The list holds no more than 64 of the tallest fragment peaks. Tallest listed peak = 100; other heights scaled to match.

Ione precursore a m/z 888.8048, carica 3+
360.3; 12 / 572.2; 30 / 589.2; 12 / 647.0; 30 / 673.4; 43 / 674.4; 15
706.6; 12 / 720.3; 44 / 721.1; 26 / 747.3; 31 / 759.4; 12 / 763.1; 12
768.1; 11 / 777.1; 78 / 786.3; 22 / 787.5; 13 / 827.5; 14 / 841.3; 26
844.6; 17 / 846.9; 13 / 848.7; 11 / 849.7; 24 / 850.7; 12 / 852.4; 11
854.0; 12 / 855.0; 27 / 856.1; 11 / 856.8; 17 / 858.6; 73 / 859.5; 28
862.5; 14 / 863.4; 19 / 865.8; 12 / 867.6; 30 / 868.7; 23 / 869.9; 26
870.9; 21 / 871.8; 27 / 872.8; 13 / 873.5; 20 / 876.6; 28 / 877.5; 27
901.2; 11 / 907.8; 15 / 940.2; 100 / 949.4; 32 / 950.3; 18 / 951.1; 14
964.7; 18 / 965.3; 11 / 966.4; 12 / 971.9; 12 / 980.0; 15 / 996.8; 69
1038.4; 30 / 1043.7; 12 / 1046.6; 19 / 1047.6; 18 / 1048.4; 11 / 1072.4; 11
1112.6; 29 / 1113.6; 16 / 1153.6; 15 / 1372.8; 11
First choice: (+229.16)-NQQILLHTDFLYYLTPDGQR (confidence 99%)
Modified residues: a TMT 6/10/11-plex tag on the N-terminus
Calculated mass: 2663.3910 Da
Share of listed intensity explained: 47%
Bond coverage: 9 of 19
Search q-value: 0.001
Protein: Cytochrome P450 4F11 (CYP4F11, Q9HBI6)
Position in protein: 236-255
Taxon: Homo sapiens
Measured neutral mass: 2663.393 Da
Ion assignments: y3+ = 360.3; y5+ = 572.2; b9++ = 647.0; y6+ = 673.4; y6+ iso1 = 674.4; b10++ = 720.3; b11++ = 777.1; y7+ = 786.3; y7+ iso1 = 787.5; b12-H2O++ = 849.7; b12++ = 858.6; y14++ = 863.4; b13++ = 940.2; y8+ = 949.4; y8+ iso1 = 950.3; b14++ = 996.8; y9+ = 1112.6; y9+ iso1 = 1113.6; y11+ = 1372.8

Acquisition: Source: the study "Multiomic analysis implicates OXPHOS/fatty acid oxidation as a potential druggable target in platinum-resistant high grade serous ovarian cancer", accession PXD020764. The sample derives from Homo sapiens. Recorded for this sample: material: cells; health: high grade serous ovarian cancer; extract: acetyl-lysine peptide enrichment (acetylome); multiplexed conditions: cell line pairs (platinum-sensitive and resistant), carboplatin 8 h, 24 h or vehicle, plus bridge channel. Protease for the digest: trypsin. Mass spectrometer Orbitrap Fusion, fragmentation CID. Fragment m/z values are accurate only to about 0.5.